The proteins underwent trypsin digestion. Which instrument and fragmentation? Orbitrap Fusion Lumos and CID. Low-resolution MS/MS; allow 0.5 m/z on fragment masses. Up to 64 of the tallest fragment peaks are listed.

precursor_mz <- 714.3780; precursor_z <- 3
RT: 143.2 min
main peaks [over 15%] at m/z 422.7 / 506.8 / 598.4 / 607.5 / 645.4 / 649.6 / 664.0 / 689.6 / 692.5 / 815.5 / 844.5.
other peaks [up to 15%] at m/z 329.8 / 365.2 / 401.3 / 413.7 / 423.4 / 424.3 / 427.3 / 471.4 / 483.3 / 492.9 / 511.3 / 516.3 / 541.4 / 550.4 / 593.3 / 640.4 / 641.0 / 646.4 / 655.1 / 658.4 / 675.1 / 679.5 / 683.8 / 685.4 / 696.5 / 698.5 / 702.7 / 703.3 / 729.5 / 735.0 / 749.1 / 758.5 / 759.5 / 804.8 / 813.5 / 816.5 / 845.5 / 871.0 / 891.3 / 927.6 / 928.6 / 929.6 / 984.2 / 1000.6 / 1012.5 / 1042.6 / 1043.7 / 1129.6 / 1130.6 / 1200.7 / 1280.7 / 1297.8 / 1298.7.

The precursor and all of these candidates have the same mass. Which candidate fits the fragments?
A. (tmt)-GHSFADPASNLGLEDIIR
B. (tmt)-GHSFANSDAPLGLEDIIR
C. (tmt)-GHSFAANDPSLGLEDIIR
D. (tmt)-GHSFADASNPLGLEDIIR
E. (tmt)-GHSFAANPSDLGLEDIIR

(tmt)-GHSFADPASNLGLEDIIR, choice A.

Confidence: confident, 99%
Assignments: 329.8 is b4++, 365.2 is b5++, 401.3 is y3, 422.7 is b6++, 471.4 is b7++, 483.3 is a3, 506.8 is b8++, 511.3 is b3, 516.3 is y4, 541.4 is b9-H2O++, 550.4 is b9++, 598.4 is b10-H2O++, 607.5 is b10++, 645.4 is y5, 646.4 is y5 M+1, 649.6 is y12++, 658.4 is b4, 664.0 is b11++, 692.5 is b12++, 729.5 is b5, 749.1 is b13++, 758.5 is y6, 759.5 is y6 M+1, 813.5 is b14++, 815.5 is y7, 816.5 is y7 M+1, 844.5 is b6, 845.5 is b6 M+1, 871.0 is b15++, 927.6 is b16++, 928.6 is y8, 929.6 is y8 M+1, 984.2 is b17++, 1012.5 is b8, 1042.6 is y9, 1043.7 is y9 M+1, 1129.6 is y10, 1130.6 is y10 M+1, 1200.7 is y11, 1280.7 is y12-NH3, 1297.8 is y12, 1298.7 is y12 M+1